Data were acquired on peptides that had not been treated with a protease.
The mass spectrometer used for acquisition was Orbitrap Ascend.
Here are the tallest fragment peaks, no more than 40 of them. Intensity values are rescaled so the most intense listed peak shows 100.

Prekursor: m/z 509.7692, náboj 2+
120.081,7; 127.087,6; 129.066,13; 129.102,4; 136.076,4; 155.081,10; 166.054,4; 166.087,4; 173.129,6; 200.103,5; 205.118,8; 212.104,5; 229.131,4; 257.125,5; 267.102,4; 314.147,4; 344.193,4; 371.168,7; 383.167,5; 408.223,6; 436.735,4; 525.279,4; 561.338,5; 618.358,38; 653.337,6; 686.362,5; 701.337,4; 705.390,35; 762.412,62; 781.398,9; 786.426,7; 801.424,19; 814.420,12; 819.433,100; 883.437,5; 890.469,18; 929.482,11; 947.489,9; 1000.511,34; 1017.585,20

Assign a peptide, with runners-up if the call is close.
AGAGGSGSRISV (99%)

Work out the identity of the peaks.
mz,ion
819.433,y9
762.412,y8
618.358,y6
705.390,y7
801.424,y9-H2O
890.469,y10
129.066,b2
814.420,b10
929.482,y11-H2O
947.489,y11
205.118,y2
786.426,a10
383.167,b6-H2O
257.125,b4
200.103,b3
883.437,b11-H2O
561.338,y5
229.131,a4
436.735,y10-H2O²⁺
701.337,b9
344.193,y7-H2O²⁺
314.147,b5

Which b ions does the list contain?
b2, b3, b4, b5, b9 and b10.

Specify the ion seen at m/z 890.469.
m/z: 890.469 | Ion: y10 | Description: the last 10 residues (AGGSGSRISV), charge 1+

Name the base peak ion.
At m/z 819.433: y9, corresponding to the last 9 residues (GGSGSRISV), charge 1+.